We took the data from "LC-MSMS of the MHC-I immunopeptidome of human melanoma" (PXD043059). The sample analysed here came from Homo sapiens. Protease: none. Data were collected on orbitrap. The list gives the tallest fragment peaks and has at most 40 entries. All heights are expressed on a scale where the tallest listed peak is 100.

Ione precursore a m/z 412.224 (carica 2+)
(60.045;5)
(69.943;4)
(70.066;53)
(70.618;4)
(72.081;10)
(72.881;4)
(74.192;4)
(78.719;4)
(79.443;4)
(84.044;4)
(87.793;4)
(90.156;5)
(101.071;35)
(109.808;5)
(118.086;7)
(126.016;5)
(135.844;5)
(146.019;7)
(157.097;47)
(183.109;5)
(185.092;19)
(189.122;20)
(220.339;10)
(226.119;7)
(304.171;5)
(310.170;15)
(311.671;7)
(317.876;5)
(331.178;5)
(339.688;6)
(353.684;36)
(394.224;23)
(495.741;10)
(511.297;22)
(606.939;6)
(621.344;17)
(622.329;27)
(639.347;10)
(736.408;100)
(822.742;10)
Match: SPQKGHAV
How sure: 0.98
Molecular formula: C35H58N12O11
Calculated mass: 822.4348 Da
Cleavages seen: 5 of 7
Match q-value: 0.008
From protein: Dynamin-1-like protein (DNM1L, O00429)
Location: 616-623
Organism: Homo sapiens
Measured neutral mass: 822.433 Da
Stretches of unproven order: K4-H6
Interpreted peaks:
  736.408 y7
  70.066 imm. P
  157.097 a2
  353.684 b7^2+
  101.071 imm. Q
  622.329 y6-NH3
  511.297 y5
  189.122 y2
  185.092 b2
  639.347 y6
  72.081 imm. V
  311.671 y6-NH3^2+
  118.086 y1
  226.119 int. PQ
  60.045 a1
  84.044 imm. Q-NH3